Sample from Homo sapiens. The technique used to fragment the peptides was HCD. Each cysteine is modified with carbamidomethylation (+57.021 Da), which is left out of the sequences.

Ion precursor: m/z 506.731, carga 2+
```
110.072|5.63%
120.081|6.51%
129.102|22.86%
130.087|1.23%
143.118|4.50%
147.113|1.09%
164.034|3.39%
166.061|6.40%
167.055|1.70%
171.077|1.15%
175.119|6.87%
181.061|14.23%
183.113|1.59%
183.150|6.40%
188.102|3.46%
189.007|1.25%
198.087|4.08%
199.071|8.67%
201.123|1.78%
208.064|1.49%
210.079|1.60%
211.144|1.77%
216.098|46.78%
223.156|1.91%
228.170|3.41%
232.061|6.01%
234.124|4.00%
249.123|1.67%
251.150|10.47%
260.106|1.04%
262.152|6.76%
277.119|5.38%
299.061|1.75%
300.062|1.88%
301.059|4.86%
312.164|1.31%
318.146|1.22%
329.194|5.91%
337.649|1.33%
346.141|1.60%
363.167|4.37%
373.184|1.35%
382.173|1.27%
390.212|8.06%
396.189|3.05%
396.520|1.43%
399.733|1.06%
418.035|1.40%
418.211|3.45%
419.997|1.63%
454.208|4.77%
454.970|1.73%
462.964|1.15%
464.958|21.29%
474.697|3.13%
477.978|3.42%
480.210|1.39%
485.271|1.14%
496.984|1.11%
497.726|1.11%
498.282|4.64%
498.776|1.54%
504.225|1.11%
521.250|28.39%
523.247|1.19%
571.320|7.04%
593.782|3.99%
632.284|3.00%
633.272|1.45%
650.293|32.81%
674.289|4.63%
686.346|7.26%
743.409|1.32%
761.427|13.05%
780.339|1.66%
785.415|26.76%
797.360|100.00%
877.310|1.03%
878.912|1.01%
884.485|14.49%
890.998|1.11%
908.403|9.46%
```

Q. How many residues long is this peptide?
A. 8 residues.

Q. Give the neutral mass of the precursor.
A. A neutral mass of 1011.447 Da follows from (m/z − 1.00728) × 2.

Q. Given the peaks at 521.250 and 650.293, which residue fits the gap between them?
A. Taking the difference yields 129.043, in agreement with glutamate (E), residue mass 129.043.

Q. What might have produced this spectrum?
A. SQFEMQSR
Certainty: almost certain, 99%
Other contenders: nothing close

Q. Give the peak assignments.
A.
  797.360 y6
  216.098 b2
  650.293 y5
  521.250 y4
  199.071 b2-17
  390.212 y3
  175.119 y1
  262.152 y2
  120.081 imm(F)
  277.119 int(FE)
  454.208 y7-18^2
  363.167 b3
  198.087 b2-18
  188.102 a2
  632.284 y5-18
  249.123 int(FE-28)
  780.339 y6-17
  346.141 b3-17
  633.272 y5-17
  373.184 y3-17
  497.726 precursor-18^2
  504.225 y4-17
  260.106 int(MQ)

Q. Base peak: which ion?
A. At m/z 797.360 the ion is y6, which denotes the last 6 residues (FEMQSR), charge 1+.